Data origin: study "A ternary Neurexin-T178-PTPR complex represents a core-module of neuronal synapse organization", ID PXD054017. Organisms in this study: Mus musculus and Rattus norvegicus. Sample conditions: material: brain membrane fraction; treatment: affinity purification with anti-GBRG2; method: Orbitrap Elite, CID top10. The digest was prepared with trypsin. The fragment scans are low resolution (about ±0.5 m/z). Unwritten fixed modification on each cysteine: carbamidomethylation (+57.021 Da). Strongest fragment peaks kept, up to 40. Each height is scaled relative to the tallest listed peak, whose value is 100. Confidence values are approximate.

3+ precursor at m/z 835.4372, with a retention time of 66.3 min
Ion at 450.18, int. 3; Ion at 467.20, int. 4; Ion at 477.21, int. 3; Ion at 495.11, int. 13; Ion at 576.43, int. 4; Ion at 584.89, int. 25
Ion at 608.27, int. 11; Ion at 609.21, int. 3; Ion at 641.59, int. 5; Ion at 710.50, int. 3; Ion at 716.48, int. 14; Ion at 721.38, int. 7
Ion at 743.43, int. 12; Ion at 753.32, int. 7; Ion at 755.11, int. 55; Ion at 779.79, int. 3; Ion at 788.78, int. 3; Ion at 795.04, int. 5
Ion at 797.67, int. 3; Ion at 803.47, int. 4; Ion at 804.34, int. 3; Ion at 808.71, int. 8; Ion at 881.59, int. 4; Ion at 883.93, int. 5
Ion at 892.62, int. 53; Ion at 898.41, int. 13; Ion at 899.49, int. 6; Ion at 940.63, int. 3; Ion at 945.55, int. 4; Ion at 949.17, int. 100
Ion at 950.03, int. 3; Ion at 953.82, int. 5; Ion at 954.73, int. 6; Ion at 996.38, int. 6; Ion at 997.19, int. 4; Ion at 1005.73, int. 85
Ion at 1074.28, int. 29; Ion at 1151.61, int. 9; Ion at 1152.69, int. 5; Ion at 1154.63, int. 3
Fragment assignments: 743.43 is y6, 584.89 is y10²⁺, 641.59 is y11²⁺ +L, 755.11 is y13²⁺ +NL, 892.62 is y15²⁺ +CD, 949.17 is y16²⁺ +I, 1005.73 is y17²⁺ +L, 1074.28 is y18²⁺ +H, 716.48 is y18³⁺, 495.11 is b4, 608.27 is b5 +L, 721.38 is b6 +I, 996.38 is b8 +CD, 1151.61 is y10-NH3, 803.47 is y14-H2O²⁺, 477.21 is b4-H2O, 467.20 is a4, 609.21 is b5 iso1, 997.19 is b8 iso1, 1152.69 is y10-NH3 iso1
Potential peptides:
1. [+27.9949]-SNQHLICDNLLPGRDLLLQTR (prob. 0.30)
2. S[+27.9949]NQHLICDNLLPGRDLLLQTR (prob. 0.05)